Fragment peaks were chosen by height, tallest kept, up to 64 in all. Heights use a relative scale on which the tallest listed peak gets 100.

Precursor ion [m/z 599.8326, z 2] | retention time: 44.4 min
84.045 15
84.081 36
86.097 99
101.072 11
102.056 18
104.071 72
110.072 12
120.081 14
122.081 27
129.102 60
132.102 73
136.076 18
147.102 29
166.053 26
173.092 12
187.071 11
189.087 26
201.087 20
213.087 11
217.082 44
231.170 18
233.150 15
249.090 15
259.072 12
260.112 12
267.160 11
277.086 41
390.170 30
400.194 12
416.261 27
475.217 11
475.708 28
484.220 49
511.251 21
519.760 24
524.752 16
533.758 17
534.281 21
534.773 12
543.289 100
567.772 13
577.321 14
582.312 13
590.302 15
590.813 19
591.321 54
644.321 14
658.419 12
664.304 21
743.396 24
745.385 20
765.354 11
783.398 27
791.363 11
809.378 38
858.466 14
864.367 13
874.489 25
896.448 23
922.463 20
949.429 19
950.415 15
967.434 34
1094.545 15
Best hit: REAPSIEQRL - toss-up, 60%
Peaks accounted for: 86.097 immonium L/I, 132.102 y1, 591.321 precursor-NH3(2+), 783.398 b7, 416.261 y3, 534.281 b9(2+), 102.056 immonium E, 84.045 immonium E-H2O, 101.072 immonium Q

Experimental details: The sample analysed here came from Homo sapiens. Experimental condition: strain: HMy2.C1R transfected with HLA-B*40:02; material: B lymphoblastoid cells; extract: HLA class I-bound peptides (W6/32 immunoaffinity, acid elution). These are peptides measured without any protease digest. The spectra come from Q Exactive, and fragmentation was by HCD.